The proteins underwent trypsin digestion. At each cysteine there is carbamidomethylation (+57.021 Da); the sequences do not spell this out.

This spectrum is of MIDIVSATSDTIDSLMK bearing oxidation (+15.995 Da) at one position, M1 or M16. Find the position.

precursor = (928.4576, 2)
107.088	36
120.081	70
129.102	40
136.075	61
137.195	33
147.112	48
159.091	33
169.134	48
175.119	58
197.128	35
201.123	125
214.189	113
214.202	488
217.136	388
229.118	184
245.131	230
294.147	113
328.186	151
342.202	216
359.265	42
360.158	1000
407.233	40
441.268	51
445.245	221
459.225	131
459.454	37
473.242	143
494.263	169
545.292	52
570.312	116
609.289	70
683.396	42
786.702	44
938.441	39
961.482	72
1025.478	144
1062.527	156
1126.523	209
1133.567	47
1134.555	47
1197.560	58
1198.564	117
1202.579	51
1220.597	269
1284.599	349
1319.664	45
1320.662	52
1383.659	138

The location is M16: MIDIVSATSDTIDSLM[+15.9949]K. b2 at 245.131, b3 at 360.158 and y12 at 1284.599 can be matched with the modification on M16, but not with it on M1.

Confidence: 99%
Assigned peaks: y1-H2O at 129.10, y1 at 147.11, int. SL at 201.12, a2 at 217.14, int. ID at 229.12, b2 at 245.13, y2 at 294.15, int. DIV at 328.19, int. IDI at 342.20, b3 at 360.16, y3 at 407.23, int. IDIV at 441.27, a4 at 445.25, b4 at 473.24, y4 at 494.26, y5-CH4SO at 545.29, y5 at 609.29, y8 at 938.44, y9-CH4SO at 961.48, y9 at 1025.48, y10-CH4SO at 1062.53, y10 at 1126.52, y11-CH4SO at 1133.57, y11 at 1197.56, y12-CH4SO at 1220.60, y12 at 1284.60, y13-CH4SO at 1319.66, y13-CH4SO M+1 at 1320.66, y13 at 1383.66